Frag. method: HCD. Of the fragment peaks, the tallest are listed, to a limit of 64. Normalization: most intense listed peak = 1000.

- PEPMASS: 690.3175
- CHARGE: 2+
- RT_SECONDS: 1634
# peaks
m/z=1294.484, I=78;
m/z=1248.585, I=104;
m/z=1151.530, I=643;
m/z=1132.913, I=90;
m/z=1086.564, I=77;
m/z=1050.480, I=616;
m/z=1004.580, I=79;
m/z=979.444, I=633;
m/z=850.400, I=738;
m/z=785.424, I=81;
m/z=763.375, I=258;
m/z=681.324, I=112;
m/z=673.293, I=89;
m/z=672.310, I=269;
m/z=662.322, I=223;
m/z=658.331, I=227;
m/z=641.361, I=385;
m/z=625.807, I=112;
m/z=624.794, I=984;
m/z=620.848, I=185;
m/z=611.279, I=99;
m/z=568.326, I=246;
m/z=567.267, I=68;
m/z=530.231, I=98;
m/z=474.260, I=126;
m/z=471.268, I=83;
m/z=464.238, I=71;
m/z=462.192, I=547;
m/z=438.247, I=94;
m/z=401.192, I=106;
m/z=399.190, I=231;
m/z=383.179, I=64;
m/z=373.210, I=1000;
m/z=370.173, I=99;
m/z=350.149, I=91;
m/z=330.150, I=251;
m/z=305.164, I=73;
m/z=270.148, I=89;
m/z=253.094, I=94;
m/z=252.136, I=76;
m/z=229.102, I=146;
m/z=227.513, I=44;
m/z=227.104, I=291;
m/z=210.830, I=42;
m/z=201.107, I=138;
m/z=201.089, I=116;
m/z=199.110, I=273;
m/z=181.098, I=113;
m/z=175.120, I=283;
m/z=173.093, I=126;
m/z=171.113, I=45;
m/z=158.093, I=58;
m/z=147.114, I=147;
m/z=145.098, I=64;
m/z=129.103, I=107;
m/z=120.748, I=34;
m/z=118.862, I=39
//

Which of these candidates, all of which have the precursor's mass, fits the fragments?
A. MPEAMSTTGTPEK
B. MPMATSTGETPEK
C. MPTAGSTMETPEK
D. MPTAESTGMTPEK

MPTAESTGMTPEK, option D. The b and y ion matches total 7 for A, 7 for B, 11 for C and 15 for D.

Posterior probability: 0.99
Assignments: y1-H2O = 129.103, internal TA-CO = 145.098, y1 = 147.114, internal PT-CO = 171.113, internal TA = 173.093, internal PT-H2O = 181.098, internal PT = 199.110, internal AE = 201.089, a2 = 201.107, internal PE = 227.104, b2 = 229.102, internal PTA-H2O = 252.136, internal PTA = 270.148, b3 = 330.150, y3 = 373.210, b4-H2O = 383.179, internal PTAE = 399.190, b4 = 401.192, y4 = 474.260, b5 = 530.231, y11-H2O^2 = 567.267, y12^2 = 624.794, y6 = 662.322, y7 = 763.375, y8 = 850.400, y9 = 979.444, y10 = 1050.480, y11 = 1151.530, y12 = 1248.585